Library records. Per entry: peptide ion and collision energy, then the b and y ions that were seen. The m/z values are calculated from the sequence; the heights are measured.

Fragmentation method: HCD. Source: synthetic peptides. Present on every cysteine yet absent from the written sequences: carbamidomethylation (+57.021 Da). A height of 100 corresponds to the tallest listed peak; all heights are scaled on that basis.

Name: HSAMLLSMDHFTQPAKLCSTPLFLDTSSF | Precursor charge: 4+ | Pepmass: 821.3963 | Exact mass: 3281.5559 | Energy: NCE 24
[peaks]
	166.086(39) (y1)
	225.098(13) (b2)
	253.118(83) (y2)
	340.150(21) (y3)
	441.198(8) (y4)
	556.225(16) (y5)
	562.255(5) (b10 2+)
	635.789(10) (b11 2+)
	653.344(6) (b6)
	669.309(17) (y6)
	686.313(16) (b12 2+)
	750.342(67) (b13 2+)
	753.024(33) (b20 3+)
	766.381(5) (y20 3+)
	785.375(11) (b21 3+)
	823.069(100) (b22 3+)
	834.387(16) (b15 2+)
	871.416(5) (b8)
	872.092(94) (b23 3+)
	898.435(13) (b16 2+)
	909.787(39) (b24 3+)
	948.129(63) (b25 3+)
	952.803(5) (y25 3+)
	954.977(7) (b17 2+)
	981.812(23) (b26 3+)
	1026.514(19) (y9)
	1034.992(7) (b18 2+)
	1129.032(10) (b20 2+)
	1234.100(8) (b22 2+)
	1307.634(8) (b23 2+)

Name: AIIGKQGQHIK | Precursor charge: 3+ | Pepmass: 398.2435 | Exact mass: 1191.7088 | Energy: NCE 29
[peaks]
	147.113(34) (y1)
	185.128(27) (b2)
	260.197(13) (y2)
	397.256(12) (y3)
	419.748(17) (y7 2+)
	448.259(73) (y8 2+)
	504.801(100) (y9 2+)
	582.336(23) (y5)
	710.394(18) (y6)
	838.489(3) (y7)
	895.511(16) (y8)

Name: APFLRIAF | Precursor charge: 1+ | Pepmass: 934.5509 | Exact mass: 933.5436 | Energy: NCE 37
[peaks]
	166.086(4) (y1)
	169.097(72) (b2)
	316.166(100) (b3)
	429.250(32) (b4)
	506.309(18) (y4)
	585.351(85) (b5)
	619.393(16) (y5)
	698.435(12) (b6)
	769.472(23) (b7)
	863.514(5) (y7)

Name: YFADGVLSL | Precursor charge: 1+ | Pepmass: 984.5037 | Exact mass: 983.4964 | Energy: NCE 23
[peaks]
	219.134(4) (y2)
	311.139(9) (b2)
	332.218(8) (y3)
	382.176(10) (b3)
	431.286(5) (y4)
	488.308(4) (y5)
	497.203(4) (b4)
	554.225(14) (b5)
	603.335(44) (y6)
	653.293(89) (b6)
	674.372(73) (y7)
	766.377(100) (b7)
	821.440(8) (y8)
	853.409(45) (b8)

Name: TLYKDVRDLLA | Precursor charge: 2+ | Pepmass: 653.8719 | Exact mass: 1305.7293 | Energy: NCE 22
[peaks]
	203.139(10) (y2)
	215.139(21) (b2)
	316.223(9) (y3)
	378.202(9) (b3)
	496.264(12) (b8 2+)
	546.806(77) (y9 2+)
	552.806(36) (b9 2+)
	609.348(100) (b10 2+)
	621.324(24) (b5)
	686.420(20) (y6)
	801.446(28) (y7)
	929.541(15) (y8)
	1092.605(26) (y9)

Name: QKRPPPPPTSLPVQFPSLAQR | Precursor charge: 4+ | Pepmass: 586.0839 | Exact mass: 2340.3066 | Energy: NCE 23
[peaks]
	175.119(2) (y1)
	303.178(2) (y2)
	336.195(58) (y6 2+)
	374.215(5) (y3)
	400.568(4) (b11 3+)
	409.730(19) (y7 2+)
	413.262(1) (b3)
	432.919(22) (b12 3+)
	465.942(5) (b13 3+)
	473.759(4) (y8 2+)
	487.299(4) (y4)
	508.628(15) (b14 3+)
	543.806(6) (b10 2+)
	557.651(9) (b15 3+)
	571.819(4) (y10 2+)
	574.331(13) (y5)
	600.348(73) (b11 2+)
	628.362(1) (y11 2+)
	648.875(3) (b12 2+)
	671.383(100) (y6)
	698.409(51) (b13 2+)
	722.401(1) (y13 2+)
	762.438(75) (b14 2+)
	770.928(3) (y14 2+)
	818.452(30) (y7)
	819.454(10) (y15 2+)
	835.972(31) (b15 2+)
	946.510(6) (y8)
	1199.690(1) (b11)

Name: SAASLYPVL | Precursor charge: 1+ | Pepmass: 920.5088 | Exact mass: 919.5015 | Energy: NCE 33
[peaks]
	132.102(1) (y1)
	159.076(20) (b2)
	230.114(28) (b3)
	231.170(18) (y2)
	317.146(33) (b4)
	328.223(100) (y3)
	430.230(30) (b5)
	491.286(44) (y4)
	593.293(8) (b6)
	690.346(2) (b7)
	789.414(1) (b8)